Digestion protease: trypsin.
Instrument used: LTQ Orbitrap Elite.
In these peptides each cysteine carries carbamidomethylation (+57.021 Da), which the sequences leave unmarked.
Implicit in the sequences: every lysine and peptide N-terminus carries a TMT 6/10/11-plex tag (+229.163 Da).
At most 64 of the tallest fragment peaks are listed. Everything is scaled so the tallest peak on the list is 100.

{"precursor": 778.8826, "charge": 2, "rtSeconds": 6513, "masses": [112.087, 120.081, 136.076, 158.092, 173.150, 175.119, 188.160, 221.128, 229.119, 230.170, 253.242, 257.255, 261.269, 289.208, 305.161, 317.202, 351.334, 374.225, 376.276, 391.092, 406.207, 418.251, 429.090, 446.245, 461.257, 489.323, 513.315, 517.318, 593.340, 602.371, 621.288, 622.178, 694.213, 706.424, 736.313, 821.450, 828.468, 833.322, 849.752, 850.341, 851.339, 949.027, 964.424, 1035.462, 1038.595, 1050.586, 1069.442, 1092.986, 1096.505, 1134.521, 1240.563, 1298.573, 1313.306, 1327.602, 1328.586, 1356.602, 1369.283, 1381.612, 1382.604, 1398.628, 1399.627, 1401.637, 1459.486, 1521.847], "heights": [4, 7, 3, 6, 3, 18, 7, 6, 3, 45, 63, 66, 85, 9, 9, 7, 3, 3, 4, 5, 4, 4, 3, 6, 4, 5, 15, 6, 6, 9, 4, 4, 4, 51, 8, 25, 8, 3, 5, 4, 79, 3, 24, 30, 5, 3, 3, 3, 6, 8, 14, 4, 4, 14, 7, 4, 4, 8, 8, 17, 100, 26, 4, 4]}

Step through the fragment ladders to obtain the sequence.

Precursor (2+) at m/z 778.8826: neutral mass 1555.751 Da.

y ions in order from the C-terminus, measured from water plus a proton (19.018):
y1 175.119: +156.101 = R
y 593.340: +418.221 = a gap of unknown composition
y 706.424: +113.084 = L/I
y 821.450: +115.026 = D
y 1096.505: +275.055 = tentatively C(+57.02) + D, order unknown
y 1240.563: +144.058 = tentatively G + S, order unknown
Delta (MH+ - last y): 316.19 = S with the terminal +229.16

b ladder from the N-terminus, baseline proton = 1.007:
b1 317.202: +316.195 = S with the terminal +229.16
b2 374.225: +57.023 = G
b3 461.257: +87.032 = S
b4 621.288: +160.031 = C(+57.02)
b5 736.313: +115.025 = D
b6 851.339: +115.026 = D
b7 964.424: +113.085 = L/I
b8 1035.462: +71.038 = A
b9 1134.521: +99.059 = V
The whole peptide (MH+ - H2O) lies 404.23 above the last b ion, matching a gap of unknown composition

The complement of y 175.119 lies 248.13 from b 1134.521: tentatively F + T, order unknown

These steps get as far as SGSCDDLAV<gap 248.13>R, leaving the gaps open. Any L could be I.

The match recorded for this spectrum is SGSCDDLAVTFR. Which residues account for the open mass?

- TF: calculated 248.116, observed 248.13
Whole peptide: calculated 1555.750 Da, measured 1555.751.

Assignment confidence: secure
Peak annotations:
imm R-NH3: 112.087
imm F: 120.081
y1-NH3: 158.092
y1: 175.119
whole tag: 230.170
a1: 289.208
y2-NH3: 305.161
b1: 317.202
b2: 374.225
internal-CDD: 391.092
y3-NH3: 406.207
b3: 461.257
y5: 593.340
b4: 621.288
y6: 706.424
b5: 736.313
y7: 821.450
b6-H2O: 833.322
b6: 851.339
b7: 964.424
b8: 1035.462
y9: 1096.505
b9: 1134.521
y11: 1240.563